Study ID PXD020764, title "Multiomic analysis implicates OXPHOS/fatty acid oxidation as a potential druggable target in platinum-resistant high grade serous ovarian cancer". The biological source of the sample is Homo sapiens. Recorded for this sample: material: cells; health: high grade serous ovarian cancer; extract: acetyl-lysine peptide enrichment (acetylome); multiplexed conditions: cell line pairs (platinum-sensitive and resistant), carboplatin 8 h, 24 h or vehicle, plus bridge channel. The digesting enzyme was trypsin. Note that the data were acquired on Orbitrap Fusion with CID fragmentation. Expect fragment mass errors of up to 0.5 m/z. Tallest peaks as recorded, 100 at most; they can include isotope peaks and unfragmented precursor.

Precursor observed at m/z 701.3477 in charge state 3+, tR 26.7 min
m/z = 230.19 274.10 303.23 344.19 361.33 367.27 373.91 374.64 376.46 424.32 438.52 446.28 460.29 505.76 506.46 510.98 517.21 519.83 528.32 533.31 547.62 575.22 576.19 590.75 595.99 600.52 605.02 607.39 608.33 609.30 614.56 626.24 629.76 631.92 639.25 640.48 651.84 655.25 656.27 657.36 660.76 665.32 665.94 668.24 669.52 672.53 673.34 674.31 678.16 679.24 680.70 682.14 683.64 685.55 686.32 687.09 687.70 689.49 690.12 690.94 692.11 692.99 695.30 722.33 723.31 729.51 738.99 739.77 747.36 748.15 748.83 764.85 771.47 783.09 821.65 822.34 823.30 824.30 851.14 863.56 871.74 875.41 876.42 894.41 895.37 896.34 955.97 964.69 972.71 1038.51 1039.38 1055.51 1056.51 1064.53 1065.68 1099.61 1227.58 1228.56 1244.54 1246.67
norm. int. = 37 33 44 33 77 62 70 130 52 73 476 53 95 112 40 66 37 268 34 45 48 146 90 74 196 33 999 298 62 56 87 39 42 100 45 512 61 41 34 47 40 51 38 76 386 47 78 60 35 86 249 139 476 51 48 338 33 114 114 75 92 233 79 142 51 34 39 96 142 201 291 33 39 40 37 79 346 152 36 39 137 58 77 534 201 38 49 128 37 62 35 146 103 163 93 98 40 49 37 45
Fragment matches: 460.29 = y4; 607.39 = y5 +F; 722.33 = y6 +D; 823.30 = y7 +T; 894.41 = y8 +A; 1064.53 = y9 +K[+42.0106]; 1227.58 = y10 +Y; 614.56 = y10++; 367.27 = b1 +[+229.1629]-H; 575.22 = b3 +AH; 747.36 = b5 +GD; 374.64 = b5++; 875.41 = b6 +Q; 438.52 = b6++; 1038.51 = b7 +Y; 519.83 = b7++; 605.02 = b8++ +K[+42.0106]; 640.48 = b9++ +A; 748.83 = b11++ +TD; 871.74 = b13++ +FV; 964.69 = b15++ +AD; 344.19 = y3-NH3; 876.42 = y8-H2O; 669.52 = y11-H2O++; 595.99 = b8-H2O++; 608.33 = y5 isotope; 723.31 = y6 isotope; 824.30 = y7 isotope; 895.37 = y8 isotope; 1039.38 = b7 isotope; 1065.68 = y9 isotope
Peptide: [+229.1629]-HAHGDQYK[+42.0106]ATDFVADR
Match probability: 99%
Molecular formula: C89[13C]4H137N26[15N]O29 | Bond coverage: 12 of 15 | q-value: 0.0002 | Protein's organism: Homo sapiens | Observed mass: 2101.021 Da | Order taken from the database: A2-H3, G4-D5, A14-D15